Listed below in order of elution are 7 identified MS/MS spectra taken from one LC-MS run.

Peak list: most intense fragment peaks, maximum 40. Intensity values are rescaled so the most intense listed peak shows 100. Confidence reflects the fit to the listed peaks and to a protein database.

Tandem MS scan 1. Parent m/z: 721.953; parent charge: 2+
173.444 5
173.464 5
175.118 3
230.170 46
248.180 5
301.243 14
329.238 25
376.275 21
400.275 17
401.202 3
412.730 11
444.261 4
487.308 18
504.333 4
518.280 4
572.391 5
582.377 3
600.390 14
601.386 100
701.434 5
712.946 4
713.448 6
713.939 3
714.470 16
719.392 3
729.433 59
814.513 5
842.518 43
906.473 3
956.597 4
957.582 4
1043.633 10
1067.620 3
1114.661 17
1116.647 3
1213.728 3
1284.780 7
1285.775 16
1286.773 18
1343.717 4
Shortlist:
#1 [+229.1629]-VASIEIPQK[+229.1629] (prob. 99%)
Identified fragments: y3+ at 601.39, b5+ at 729.43, intact tag at 230.17, b6+ at 842.52, b1+ at 329.24, y1+ at 376.28, b3+ at 487.31, y8+ at 1114.66, b2+ at 400.28, y4+ at 714.47, a1+ at 301.24, b4+ at 600.39, y7+ at 1043.63, prec-H2O++ isotope at 713.45, a5+ at 701.43, y6+ at 956.60, prec-H2O++ at 712.95, y2+ at 504.33, b4-H2O+ at 582.38, b8+ at 1067.62, int. ASIE at 401.20

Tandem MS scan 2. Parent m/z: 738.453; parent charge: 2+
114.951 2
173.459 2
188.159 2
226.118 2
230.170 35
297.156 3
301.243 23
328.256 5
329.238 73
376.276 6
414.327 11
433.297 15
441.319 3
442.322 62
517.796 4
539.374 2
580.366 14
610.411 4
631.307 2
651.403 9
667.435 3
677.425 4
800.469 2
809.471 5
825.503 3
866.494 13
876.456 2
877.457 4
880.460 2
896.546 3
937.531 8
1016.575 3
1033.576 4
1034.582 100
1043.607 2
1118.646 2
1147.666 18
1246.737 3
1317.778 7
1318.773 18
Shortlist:
#1 [+229.1629]-VIPAGASAFGK[+229.1629] (prob. 99%)
Identified fragments: y9+ at 1034.58, b1+ at 329.24, b2+ at 442.32, intact tag at 230.17, a1+ at 301.24, y10+ at 1147.67, y2+ at 433.30, y3+ at 580.37, y7+ at 866.49, a2+ at 414.33, y4+ at 651.40, y8+ at 937.53, y1+ at 376.28, y6+ at 809.47, y9++ at 517.80, b4+ at 610.41, y9-H2O+ at 1016.58, b5+ at 667.44, b8+ at 896.55, b7+ at 825.50, int. PAGA at 297.16, b9+ at 1043.61, b3+ at 539.37, int. PAG at 226.12

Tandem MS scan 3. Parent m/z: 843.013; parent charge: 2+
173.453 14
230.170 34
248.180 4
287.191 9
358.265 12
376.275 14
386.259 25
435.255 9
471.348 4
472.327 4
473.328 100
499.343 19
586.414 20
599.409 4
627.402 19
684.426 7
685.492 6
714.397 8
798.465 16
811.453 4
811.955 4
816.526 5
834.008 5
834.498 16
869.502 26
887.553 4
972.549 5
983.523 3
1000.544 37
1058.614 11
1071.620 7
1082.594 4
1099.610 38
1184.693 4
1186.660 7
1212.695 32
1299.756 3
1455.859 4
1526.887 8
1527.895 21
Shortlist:
#1 [+229.1629]-GVLQGNAMVLPK[+229.1629] (prob. 99%)
Identified fragments: y2+ at 473.33, b9+ at 1099.61, b8+ at 1000.54, intact tag at 230.17, b10+ at 1212.70, b7+ at 869.50, b2+ at 386.26, y3+ at 586.41, b4+ at 627.40, b3+ at 499.34, b6+ at 798.47, prec-NH3++ at 834.50, y1+ at 376.28, a2+ at 358.27, y8+ at 1058.61, b1+ at 287.19, a9+ at 1071.62, b5+ at 684.43, y5+ at 816.53, a8+ at 972.55, prec-H2O++ at 834.01, y6+ at 887.55, b9-NH3+ at 1082.59, a3+ at 471.35, a4+ at 599.41, a10+ at 1184.69, y10+ at 1299.76, b8-NH3+ at 983.52

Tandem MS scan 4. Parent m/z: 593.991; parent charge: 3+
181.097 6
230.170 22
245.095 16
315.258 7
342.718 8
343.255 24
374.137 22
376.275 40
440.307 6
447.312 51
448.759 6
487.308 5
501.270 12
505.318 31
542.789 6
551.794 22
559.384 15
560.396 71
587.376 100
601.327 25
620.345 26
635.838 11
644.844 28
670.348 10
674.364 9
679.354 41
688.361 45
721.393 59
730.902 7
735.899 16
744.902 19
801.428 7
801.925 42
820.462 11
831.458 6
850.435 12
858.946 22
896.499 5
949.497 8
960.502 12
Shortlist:
#1 [+229.1629]-IPFPM[+15.9949]EVTDEK[+229.1629] (prob. 99%)
Identified fragments: b3+ at 587.38, y4+ at 721.39, y1+ at 376.28, y2+ at 505.32, y3+ at 620.35, b1+ at 343.26, intact tag at 230.17, int. PM[+15.9949]E at 374.14, a3+ at 559.38, b6+ at 960.50, y5+ at 820.46, y6+ at 949.50, a1+ at 315.26, b5+ at 831.46, b2+ at 440.31, y2-H2O+ at 487.31

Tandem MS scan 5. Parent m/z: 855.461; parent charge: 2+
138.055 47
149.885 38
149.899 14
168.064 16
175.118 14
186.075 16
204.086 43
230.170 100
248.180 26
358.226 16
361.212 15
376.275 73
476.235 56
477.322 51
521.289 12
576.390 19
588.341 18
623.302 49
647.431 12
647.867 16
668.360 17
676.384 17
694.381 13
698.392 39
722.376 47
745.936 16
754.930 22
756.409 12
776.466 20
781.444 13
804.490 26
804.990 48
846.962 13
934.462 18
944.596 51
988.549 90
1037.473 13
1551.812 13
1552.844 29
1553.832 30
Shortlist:
#1 [+229.1629]-MDFVPDESAIK[+229.1629] (prob. 98%)
Identified fragments: intact tag at 230.17, y7+ at 988.55, y1+ at 376.28, b2+ at 476.24, b3+ at 623.30, b4+ at 722.38, y5+ at 776.47, b6+ at 934.46, b1+ at 361.21, prec-NH3++ at 846.96, a4+ at 694.38, y4+ at 647.43

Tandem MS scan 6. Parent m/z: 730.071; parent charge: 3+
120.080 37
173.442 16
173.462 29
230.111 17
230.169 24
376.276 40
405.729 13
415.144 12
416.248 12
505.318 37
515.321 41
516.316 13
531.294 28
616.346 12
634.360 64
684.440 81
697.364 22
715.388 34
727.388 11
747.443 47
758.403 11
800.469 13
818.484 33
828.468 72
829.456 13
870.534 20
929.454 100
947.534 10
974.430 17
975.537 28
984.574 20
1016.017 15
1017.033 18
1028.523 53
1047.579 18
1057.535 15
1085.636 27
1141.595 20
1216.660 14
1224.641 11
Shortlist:
#1 [+229.1629]-WVPDSDVITQALEEK[+229.1629] (prob. 99%)
Identified fragments: b6+ at 929.45, y3+ at 634.36, b7+ at 1028.52, y4+ at 747.44, b2+ at 515.32, y1+ at 376.28, y2+ at 505.32, y5+ at 818.48, intact tag at 230.17, y7+ at 1047.58, int. TQ at 230.11, y5-H2O+ at 800.47, b1+ at 416.25, y3-H2O+ at 616.35, int. PDSD at 415.14, b9-H2O+ at 1224.64

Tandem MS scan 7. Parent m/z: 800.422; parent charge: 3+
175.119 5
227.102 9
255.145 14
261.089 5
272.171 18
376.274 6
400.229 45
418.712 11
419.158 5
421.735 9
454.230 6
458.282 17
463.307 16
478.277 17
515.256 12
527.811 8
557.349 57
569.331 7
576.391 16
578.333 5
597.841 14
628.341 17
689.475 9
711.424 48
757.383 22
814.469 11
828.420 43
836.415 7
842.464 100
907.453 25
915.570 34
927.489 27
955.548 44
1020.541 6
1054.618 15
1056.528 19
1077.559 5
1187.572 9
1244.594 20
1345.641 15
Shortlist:
#1 [+229.1629]-EVVPGMIVTGMEVAEIDGAPR (prob. 99%)
Identified fragments: b6+ at 842.46, b3+ at 557.35, b5+ at 711.42, y4+ at 400.23, b7+ at 955.55, y8+ at 828.42, y9+ at 927.49, y7+ at 757.38, y12+ at 1244.59, y10+ at 1056.53, y2+ at 272.17, b2+ at 458.28, y6+ at 628.34, b8+ at 1054.62, y13+ at 1345.64, y2-NH3+ at 255.15, y5+ at 515.26, a6+ at 814.47, y11+ at 1187.57, int. TGME at 419.16, int. ME at 261.09, y1+ at 175.12

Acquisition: Taxonomy: Arabidopsis thaliana. Quantitative proteomics of Arabidopsis thaliana seedlings comparing the gr1 mutant with wild type. Samples were TMT 6-plex labelled, pooled and fractionated by high pH reverse-phase HPLC, so each run is one fraction of the mixed sample. Experimental condition: material: seedling. Protein digestion was performed with trypsin. Run on Q Exactive, fragmented with HCD.